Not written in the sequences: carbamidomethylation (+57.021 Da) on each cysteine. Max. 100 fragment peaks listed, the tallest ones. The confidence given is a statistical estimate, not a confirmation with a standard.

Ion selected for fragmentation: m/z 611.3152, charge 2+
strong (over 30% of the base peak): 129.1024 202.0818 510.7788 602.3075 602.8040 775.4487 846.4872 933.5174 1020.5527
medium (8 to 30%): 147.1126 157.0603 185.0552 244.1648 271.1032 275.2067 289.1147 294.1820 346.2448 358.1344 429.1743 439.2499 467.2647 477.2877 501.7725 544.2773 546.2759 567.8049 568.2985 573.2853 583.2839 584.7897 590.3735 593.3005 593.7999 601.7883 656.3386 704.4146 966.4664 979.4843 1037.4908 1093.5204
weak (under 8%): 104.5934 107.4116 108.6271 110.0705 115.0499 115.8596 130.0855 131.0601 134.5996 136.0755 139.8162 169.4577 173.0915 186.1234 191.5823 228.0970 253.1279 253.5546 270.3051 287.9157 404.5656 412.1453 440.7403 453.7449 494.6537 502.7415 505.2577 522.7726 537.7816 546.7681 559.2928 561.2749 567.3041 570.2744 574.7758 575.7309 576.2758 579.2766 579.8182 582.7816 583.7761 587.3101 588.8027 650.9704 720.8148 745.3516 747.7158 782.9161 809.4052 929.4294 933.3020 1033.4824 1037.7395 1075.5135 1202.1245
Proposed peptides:
#1 SNSSAANLMAKK | 0.99
Modifications: none | Mass error: -2.0 ppm | Explained intensity: 60% | Neutral mass: 1220.616 Da
Peaks accounted for: {"129.1024": "y1-H2O", "130.0855": "y1-NH3", "147.1126": "y1", "185.0552": "b2-NH3", "202.0818": "b2", "271.1032": "b3-H2O", "275.2067": "y2", "289.1147": "b3", "346.2448": "y3", "358.1344": "b4-H2O", "429.1743": "b5-H2O", "467.2647": "y9(2+)", "477.2877": "y4", "501.7725": "y10-H2O(2+)", "510.7788": "y10(2+)", "559.2928": "y11-NH3(2+)", "567.8049": "y11(2+)", "590.3735": "y5", "602.3075": "parent-H2O(2+)", "602.8040": "parent-NH3(2+)", "704.4146": "y6", "745.3516": "b8", "775.4487": "y7", "846.4872": "y8", "929.4294": "b10-H2O", "933.5174": "y9", "1020.5527": "y10", "1075.5135": "b11"}

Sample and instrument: Conditions of this sample: run type: standard. Precursor fragmentation: HCD. Sample: chemically synthesised peptides.